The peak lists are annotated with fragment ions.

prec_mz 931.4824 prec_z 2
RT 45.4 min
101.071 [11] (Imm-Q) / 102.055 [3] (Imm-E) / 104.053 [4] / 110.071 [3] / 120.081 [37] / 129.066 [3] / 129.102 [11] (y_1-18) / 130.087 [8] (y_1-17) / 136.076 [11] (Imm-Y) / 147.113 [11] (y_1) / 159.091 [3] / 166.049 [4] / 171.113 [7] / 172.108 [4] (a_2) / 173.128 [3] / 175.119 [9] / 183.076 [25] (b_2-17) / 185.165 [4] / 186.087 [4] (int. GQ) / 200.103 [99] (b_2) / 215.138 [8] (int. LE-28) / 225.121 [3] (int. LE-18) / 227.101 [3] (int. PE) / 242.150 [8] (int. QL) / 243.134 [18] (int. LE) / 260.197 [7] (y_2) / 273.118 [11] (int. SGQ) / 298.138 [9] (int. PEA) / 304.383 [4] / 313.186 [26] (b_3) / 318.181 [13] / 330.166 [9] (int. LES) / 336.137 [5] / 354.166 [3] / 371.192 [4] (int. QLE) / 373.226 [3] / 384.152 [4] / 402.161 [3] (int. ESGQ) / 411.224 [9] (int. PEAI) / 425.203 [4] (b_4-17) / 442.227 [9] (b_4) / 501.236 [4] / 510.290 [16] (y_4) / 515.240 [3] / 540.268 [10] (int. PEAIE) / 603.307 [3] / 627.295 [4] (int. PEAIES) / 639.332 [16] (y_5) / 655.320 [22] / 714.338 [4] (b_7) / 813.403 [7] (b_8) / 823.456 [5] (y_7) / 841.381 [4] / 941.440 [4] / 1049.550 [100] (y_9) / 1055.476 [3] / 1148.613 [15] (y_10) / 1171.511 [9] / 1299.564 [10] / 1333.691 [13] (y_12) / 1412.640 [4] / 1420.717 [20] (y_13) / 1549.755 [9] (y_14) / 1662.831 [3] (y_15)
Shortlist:
* AQLESGQVPEAIESYLK	0.99
Modifications: none | Monoisotopic mass: 1860.9469 Da | Mass error: +1.8 ppm | Intensity explained: 76% | Bond coverage: 11 of 16 | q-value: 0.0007 | Observed mass: 1860.950 Da | Residues whose order the peaks leave open: A1-Q2, G6-Q7, P9-E10, A11-I12, S14-Y15

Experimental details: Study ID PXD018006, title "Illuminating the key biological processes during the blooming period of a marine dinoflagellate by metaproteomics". Sample source (organism): Prorocentrum donghaiense. Recorded for this sample: material: cells (field phytoplankton); setting: coastal sea, dinoflagellate bloom area; extract: tryptic peptides, high-pH reversed-phase fraction. Proteins were digested with trypsin. Instrument and fragmentation method: Q Exactive HF, HCD.